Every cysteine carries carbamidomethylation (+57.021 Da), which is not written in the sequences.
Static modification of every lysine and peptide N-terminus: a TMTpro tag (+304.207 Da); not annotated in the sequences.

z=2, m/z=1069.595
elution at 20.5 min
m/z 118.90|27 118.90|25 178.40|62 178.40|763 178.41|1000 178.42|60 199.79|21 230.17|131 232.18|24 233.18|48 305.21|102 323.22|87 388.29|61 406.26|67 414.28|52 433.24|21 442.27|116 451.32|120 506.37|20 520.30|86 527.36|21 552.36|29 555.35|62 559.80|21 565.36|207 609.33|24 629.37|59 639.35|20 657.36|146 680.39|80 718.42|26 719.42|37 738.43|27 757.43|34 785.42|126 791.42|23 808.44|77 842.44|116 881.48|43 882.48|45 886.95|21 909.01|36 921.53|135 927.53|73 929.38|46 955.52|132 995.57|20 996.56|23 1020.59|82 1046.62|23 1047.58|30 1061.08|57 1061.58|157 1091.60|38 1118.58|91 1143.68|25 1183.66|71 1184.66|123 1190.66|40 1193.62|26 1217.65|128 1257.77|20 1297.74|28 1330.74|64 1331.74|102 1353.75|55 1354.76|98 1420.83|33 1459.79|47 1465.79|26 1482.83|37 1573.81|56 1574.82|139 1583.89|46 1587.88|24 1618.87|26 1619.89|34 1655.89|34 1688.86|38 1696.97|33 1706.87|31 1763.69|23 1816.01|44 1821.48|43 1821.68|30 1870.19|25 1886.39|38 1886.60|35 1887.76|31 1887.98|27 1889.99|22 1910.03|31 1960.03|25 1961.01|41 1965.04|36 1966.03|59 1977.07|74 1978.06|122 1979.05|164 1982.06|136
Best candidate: TNHQGIYVLQDNK
Match confidence: 0.99
Close rivals: none
Elemental formula: C82[13C]14H154N22[15N]4O28
Cleavages seen: 12 of 12
Source protein: Trafficking protein particle complex subunit 6B (TRAPPC6B, Q86SZ2)
Taxon: Homo sapiens
Residues whose order the peaks leave open: none
Peaks accounted for: 565.36 y2, 657.36 b3, 921.53 y5, 955.52 b6, 1217.65 b8, 785.42 b4, 451.32 y1, 842.44 b5, 305.21 tag ion, 1331.74 b9 iso1, 1118.58 b7, 520.30 b2, 1020.59 y6, 680.39 y3, 808.44 y4, 927.53 a6, 1183.66 y7, 406.26 b1, 1330.74 b9, 629.37 a3, 1061.08 prec-17^2, 1573.81 b11, 1353.75 y9, 757.43 a4, 1619.89 y11 iso1, 1618.87 y11, 609.33 b8^2, 791.42 y4-17, 433.24 int(GIYV), 559.80 b7^2, 639.35 b3-18

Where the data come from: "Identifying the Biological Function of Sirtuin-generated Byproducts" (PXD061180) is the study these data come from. The sample was taken from Homo sapiens. Experimental condition: strain: HCT116; material: cell lysate; extract: soluble fraction after 48-58 °C heat gradient; multiplexed treatments: water control, O-acetyl-ADP-ribose, ADP-ribose, nicotinamide, NAD, AMP (1 mM each). The sample was digested using trypsin. Instrument used: Orbitrap Fusion Lumos. Fragmentation used: HCD.